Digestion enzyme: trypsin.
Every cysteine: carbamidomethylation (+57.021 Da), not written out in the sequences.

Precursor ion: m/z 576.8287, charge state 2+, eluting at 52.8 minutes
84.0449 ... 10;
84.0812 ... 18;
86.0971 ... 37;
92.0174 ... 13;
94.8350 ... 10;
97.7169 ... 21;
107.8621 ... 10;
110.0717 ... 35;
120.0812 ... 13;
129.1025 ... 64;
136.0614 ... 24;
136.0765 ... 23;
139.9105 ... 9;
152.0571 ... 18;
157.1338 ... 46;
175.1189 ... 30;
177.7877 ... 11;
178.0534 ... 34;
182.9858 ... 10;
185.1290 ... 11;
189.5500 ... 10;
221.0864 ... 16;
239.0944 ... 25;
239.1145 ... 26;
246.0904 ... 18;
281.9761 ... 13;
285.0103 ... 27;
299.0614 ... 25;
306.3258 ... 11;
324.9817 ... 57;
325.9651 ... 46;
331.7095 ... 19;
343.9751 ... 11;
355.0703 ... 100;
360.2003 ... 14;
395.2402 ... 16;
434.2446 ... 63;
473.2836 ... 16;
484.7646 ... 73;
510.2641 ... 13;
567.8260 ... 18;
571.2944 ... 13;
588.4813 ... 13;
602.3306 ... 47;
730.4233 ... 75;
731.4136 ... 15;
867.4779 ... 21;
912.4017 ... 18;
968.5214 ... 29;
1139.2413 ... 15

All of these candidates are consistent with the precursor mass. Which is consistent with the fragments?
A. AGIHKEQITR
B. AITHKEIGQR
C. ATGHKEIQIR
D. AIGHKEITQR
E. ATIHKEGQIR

AITHKEIGQR, candidate B. The b and y ions that match come to 1 for A, 10 for B, 1 for C, 4 for D and 6 for E.

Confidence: 0.99
Peak labels:
- 84.0449: Imm-E-18
- 84.0812: Imm-K-17
- 86.0971: Imm-L/I
- 110.0717: Imm-H
- 157.1338: a_2
- 175.1189: y_1
- 185.1290: b_2
- 360.2003: y_3
- 434.2446: y_7^2
- 473.2836: y_4
- 484.7646: y_8^2
- 567.8260: parent-18^2
- 602.3306: y_5
- 730.4233: y_6
- 867.4779: y_7
- 968.5214: y_8